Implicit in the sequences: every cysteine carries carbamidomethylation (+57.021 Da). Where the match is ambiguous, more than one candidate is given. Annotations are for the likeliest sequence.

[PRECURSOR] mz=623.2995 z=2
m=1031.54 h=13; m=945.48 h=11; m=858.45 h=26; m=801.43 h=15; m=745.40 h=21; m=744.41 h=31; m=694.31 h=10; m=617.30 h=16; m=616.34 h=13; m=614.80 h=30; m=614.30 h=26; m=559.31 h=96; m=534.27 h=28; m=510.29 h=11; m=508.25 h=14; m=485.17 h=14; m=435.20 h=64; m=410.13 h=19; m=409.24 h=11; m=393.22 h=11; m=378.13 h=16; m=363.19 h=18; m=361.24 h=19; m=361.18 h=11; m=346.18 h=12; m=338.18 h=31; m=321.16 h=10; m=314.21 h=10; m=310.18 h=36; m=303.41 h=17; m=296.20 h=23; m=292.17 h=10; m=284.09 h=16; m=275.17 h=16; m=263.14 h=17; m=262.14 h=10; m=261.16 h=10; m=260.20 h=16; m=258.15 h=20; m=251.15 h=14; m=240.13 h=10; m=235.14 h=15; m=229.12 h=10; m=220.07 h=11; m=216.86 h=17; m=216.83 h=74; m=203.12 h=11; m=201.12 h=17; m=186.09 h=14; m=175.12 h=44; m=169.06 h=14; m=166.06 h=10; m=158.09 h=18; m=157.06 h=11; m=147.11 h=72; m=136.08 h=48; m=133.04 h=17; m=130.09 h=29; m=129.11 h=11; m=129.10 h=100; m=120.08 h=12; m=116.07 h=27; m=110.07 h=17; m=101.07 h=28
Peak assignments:
mz,ion
129.10,y1-H2O
147.11,y1
435.20,y3
744.41,y6
614.80,prec-H2O 2+ M+1
130.09,y1-NH3
534.27,y4
101.07,a1
614.30,prec-H2O 2+
858.45,y8
258.15,y2-NH3
158.09,a2
133.04,imm. C(cam)
284.09,b3-NH3
275.17,y2
801.43,y7
186.09,b2
169.06,b2-NH3
485.17,b6-NH3
945.48,y9
694.31,b8-H2O
Top hit: QGDSGGPLVCQK - 99%
Monoisotopic mass: 1244.5819 Da; Backbone bonds with an ion: 9 of 11; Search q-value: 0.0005; Neutral mass: 1244.584 Da; Peptide ends: one end was not made by the enzyme

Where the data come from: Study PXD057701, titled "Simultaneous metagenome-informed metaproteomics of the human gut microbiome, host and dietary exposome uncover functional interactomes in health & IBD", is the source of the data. The study covers Homo sapiens and Mus musculus. The peptides come from proteins digested with trypsin. How were the ions fragmented? By HCD.